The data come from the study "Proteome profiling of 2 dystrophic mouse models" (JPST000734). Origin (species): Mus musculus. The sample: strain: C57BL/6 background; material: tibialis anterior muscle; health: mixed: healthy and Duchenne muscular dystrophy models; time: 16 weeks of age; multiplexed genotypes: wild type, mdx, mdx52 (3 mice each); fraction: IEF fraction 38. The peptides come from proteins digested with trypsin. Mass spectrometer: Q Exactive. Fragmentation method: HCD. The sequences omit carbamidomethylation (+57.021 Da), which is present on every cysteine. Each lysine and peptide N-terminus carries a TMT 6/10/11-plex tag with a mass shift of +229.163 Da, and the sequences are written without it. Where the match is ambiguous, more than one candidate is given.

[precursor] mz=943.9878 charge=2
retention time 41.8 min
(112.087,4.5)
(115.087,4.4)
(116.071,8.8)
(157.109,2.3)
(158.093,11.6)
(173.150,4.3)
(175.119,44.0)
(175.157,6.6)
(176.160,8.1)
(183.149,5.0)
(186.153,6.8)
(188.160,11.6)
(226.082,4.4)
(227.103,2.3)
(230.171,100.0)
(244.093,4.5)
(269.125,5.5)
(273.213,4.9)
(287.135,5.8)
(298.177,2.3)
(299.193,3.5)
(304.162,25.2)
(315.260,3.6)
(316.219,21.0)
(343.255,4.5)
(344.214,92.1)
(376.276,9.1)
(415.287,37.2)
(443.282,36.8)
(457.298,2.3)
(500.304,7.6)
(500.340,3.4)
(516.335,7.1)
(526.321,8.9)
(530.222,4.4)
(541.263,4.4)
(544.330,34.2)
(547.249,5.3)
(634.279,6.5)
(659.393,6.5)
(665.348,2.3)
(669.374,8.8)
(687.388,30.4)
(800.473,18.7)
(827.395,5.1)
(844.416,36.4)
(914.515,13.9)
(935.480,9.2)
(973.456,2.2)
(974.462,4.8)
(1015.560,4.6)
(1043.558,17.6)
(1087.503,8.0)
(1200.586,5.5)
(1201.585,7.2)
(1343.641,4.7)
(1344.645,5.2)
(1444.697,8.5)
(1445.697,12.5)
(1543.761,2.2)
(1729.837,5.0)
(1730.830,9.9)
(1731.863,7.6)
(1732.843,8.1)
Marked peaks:
230.171 → tag ion
344.214 → b1
175.119 → y1
415.287 → a2
443.282 → b2
844.416 → y7
544.330 → b3
687.388 → b4
304.162 → y2
316.219 → a1
800.473 → b5
1043.558 → b7
914.515 → b6
1445.697 → y12 isotope
158.093 → y1-NH3
935.480 → parent-NH3^2
526.321 → b3-H2O
669.374 → b4-H2O
1444.697 → y12
1087.503 → y9
1201.585 → y10 isotope
516.335 → a3
659.393 → a4
634.279 → y5
287.135 → y2-NH3
1200.586 → y10
547.249 → y4
1344.645 → y11 isotope
827.395 → y7-NH3
1343.641 → y11
1015.560 → a7
112.087 → imm. R-NH3
244.093 → internal-NE
530.222 → y4-NH3
541.263 → internal-PLSNE
226.082 → internal-NE-H2O
157.109 → y1-H2O
298.177 → internal-PLS
227.103 → internal-EP
1543.761 → y13
973.456 → y8
Candidate sequences: {"NVTE[Methyl]LNEPLSNEER": "90%"}
Theoretical neutral mass: 1885.9584 Da; Precursor error: +1.4 ppm; Matched intensity: 83%; Taxon: Mus musculus; Neutral mass: 1885.961 Da